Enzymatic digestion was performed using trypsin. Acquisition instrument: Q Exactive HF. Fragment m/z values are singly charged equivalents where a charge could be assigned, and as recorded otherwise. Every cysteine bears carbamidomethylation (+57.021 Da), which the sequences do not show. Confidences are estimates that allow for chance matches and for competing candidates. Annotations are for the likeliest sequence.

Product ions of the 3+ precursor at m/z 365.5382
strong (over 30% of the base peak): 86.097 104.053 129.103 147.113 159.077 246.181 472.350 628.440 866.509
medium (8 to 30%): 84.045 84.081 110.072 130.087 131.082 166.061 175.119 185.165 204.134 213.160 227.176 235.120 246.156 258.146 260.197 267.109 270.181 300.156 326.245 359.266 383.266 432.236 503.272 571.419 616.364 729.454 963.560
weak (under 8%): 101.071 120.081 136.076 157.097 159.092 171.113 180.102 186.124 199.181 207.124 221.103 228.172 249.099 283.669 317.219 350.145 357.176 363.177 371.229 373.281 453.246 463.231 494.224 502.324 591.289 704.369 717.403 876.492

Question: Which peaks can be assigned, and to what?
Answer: y1+ (147.113) | y2+ (260.197) | y3+ (373.281) | y4+ (502.324) | y6+ (729.454) | y7+ (866.509) | y8+ (963.560) | y1-H2O+ (129.103) | y1-NH3+ (130.087) | int(QVE) (357.176) | int(PHQ) (363.177) | int(PHQVE) (591.289) | int(PHQVEI) (704.369) | imm E-H2O (84.045) | imm K-NH3 (84.081) | imm L/I (86.097) | imm Q (101.071) | imm M (104.053) | imm H (110.072)

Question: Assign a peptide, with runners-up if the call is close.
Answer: MPHQVEILK
Confidence: very high

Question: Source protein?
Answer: Cut9 interacting protein Scn1 (SMACR_01680, A0A8S8ZYQ2), residues 217 to 225.

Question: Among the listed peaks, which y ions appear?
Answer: y1, y2, y3, y4, y6, y7 and y8.